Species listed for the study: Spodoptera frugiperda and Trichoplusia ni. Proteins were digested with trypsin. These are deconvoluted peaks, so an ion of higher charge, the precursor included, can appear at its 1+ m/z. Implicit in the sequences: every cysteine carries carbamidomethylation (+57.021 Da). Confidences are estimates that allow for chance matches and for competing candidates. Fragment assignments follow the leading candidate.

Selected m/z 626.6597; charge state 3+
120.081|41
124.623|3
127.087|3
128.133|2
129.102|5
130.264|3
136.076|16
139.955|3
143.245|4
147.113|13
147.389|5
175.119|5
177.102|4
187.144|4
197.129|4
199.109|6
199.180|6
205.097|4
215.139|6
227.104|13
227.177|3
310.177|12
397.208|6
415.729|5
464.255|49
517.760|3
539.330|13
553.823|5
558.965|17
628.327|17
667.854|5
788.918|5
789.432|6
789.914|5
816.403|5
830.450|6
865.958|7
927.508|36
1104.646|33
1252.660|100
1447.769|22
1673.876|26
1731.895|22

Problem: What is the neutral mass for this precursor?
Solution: 1876.957 Da = 3 × (m/z − 1.00728).

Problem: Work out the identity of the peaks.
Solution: 147.113 [y1]; 310.177 [y2]; 1104.646 [y9]; 667.854 [y11^2+]; 1447.769 [y12]; 788.918 [y13^2+]; 1673.876 [y14]; 865.958 [y15^2+]; 205.097 [b2]; 129.102 [y1-H2O]; 177.102 [a2]; 397.208 [int. GPEI]; 120.081 [Imm-F]; 136.076 [Imm-Y]

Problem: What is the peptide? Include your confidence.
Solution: FGPEIDDLRPVDTLYK (prob. 99%)

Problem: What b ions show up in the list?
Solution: b2.